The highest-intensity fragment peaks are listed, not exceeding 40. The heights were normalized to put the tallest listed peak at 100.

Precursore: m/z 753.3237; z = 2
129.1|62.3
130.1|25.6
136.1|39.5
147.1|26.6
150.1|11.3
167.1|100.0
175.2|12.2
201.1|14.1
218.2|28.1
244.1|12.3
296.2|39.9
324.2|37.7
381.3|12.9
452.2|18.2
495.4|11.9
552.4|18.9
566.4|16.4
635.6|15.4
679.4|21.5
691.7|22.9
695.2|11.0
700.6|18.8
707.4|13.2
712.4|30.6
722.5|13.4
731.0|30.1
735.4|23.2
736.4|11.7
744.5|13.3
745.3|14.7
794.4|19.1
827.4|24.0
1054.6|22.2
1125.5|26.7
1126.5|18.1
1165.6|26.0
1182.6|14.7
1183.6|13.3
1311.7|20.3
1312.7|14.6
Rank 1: (+57.02)-HEQNIDC(+57.02)GGGYAK
Probability correct: 50%
Could also be: H(+57.02)EQNIDC(+57.02)GGGYAK (prob. 40%); none of these (prob. 10%)
The doubt is over which residue is modified.
Protein's organism: Exaiptasia diaphana
Matched peaks (first sequence): 129.1: y1-H2O, 136.1: imm Y, 147.1: y1, 167.1: a1, 201.1: y2-NH3, 218.2: y2, 296.2: a2, 324.2: b2, 381.3: y3, 452.2: b3, 495.4: y5, 552.4: y6, 566.4: b4, 679.4: b5, 712.4: y7, 744.5: precursor-H2O++, 794.4: b6, 827.4: y8, 1054.6: y10, 1125.5: b10, 1126.5: b10 M+1, 1165.6: y11-NH3, 1182.6: y11, 1183.6: y11 M+1, 1311.7: y12, 1312.7: y12 M+1

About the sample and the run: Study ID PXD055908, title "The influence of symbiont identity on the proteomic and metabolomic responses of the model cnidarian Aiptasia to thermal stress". Sample origin: Exaiptasia diaphana. Experimental condition: material: host tissue fraction (symbionts removed). The protease used was trypsin. Instrument: Orbitrap Fusion Lumos, HCD. Fragment m/z values are accurate only to about 0.5.